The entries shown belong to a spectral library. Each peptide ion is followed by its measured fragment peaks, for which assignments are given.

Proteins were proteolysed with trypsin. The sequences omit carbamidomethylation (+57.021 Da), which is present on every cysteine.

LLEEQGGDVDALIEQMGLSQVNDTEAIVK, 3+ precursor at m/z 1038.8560
[216.10,93] SQ internal;[227.17,98] b2;[231.57,26];[238.09,23]
[240.10,171] EQ-H2O internal;[243.13,165] LE internal;[246.18,286] y2;[258.11,146] EQ internal
[294.64,27];[295.14,29];[317.13,48] QMG internal;[359.27,42] y3
[369.14,35];[371.19,68] IEQ internal;[377.63,29];[393.44,29]
[428.16,55];[430.30,153] y4;[442.15,29];[471.75,37]
[572.23,30];[630.28,38];[644.29,67];[660.39,167] y6
[712.55,36];[775.42,46] y7;[842.38,44] b8;[889.46,572] y8
[941.46,74] b9;[949.74,37];[988.53,707] y9;[1056.48,54] b10
[1099.56,77] y10-NH3;[1116.60,206] y10;[1117.58,129];[1127.51,333] b11
[1186.59,45] y11-NH3;[1203.62,999] y11;[1205.63,59];[1240.60,639] b12
[1353.70,47] b13;[1373.72,652] y13;[1504.78,62] y14
ID confidence: 0.99

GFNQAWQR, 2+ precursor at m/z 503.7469
[70.03,43];[70.07,355];[72.08,591];[73.01,20]
[74.06,44];[84.04,169] imm(Q-NH3);[84.08,321];[84.09,27]
[85.03,21];[86.10,899];[87.06,409] imm(N);[88.04,39]
[92.43,24];[101.07,167] imm(Q);[102.05,35];[110.07,171]
[115.05,29];[116.07,35];[120.08,999] imm(F);[121.06,41]
[129.05,32];[129.10,185];[130.09,117];[132.08,173]
[133.04,24];[136.08,169];[147.07,23];[147.11,130]
[157.13,87];[159.08,28];[159.09,44] imm(W);[165.08,90]
[175.12,310] y1;[177.10,822] a2;[187.11,28];[187.14,310]
[199.18,98];[200.14,26];[201.12,33];[205.10,168] b2
[215.14,41];[226.08,109];[230.31,24];[243.11,124] NQ internal
[249.16,27];[278.12,51];[286.15,47] y2-NH3;[299.06,26]
[303.18,183] y2;[314.15,46] NQA internal;[319.14,40] b3;[326.27,26]
[359.03,27];[366.13,23];[387.20,32];[489.26,368] y3
[526.87,24];[560.29,442] y4;[671.33,53] y5-NH3;[688.35,168] y5
[785.37,47] y6-NH3;[802.40,221] y6
ID confidence: 0.99

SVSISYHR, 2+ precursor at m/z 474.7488
[70.07,94];[72.04,12];[72.08,221] imm(V);[74.06,96]
[84.04,61];[84.08,224];[84.09,14];[86.10,355] imm(L/I)
[86.43,11];[87.06,83];[87.55,11];[91.58,12]
[92.42,21];[101.07,28];[101.11,16];[104.60,12]
[110.07,106] imm(H);[114.09,63];[117.07,81];[120.08,17]
[122.06,12];[129.10,235];[130.09,20];[130.96,13]
[143.12,28];[147.11,29];[157.14,12];[159.11,999] a2
[162.09,79];[173.13,195] SI-CO internal;[175.12,152] y1;[187.11,190] b2
[187.14,255];[189.09,15];[201.12,53] SI internal;[209.95,14]
[215.14,70];[216.10,13];[228.10,15];[235.12,23]
[256.13,74] b3-H2O;[257.74,16];[273.12,18];[274.14,51] b3
[288.20,12];[295.15,21] y2-NH3;[312.18,22] y2;[326.26,13]
[416.30,62];[512.35,13];[531.33,20];[550.30,18]
[562.27,252] y4;[588.28,17];[621.31,27];[658.89,15]
[675.36,51] y5;[678.39,61];[734.39,57];[744.38,15] y6-H2O
[762.39,251] y6;[963.97,14]
ID confidence: 0.98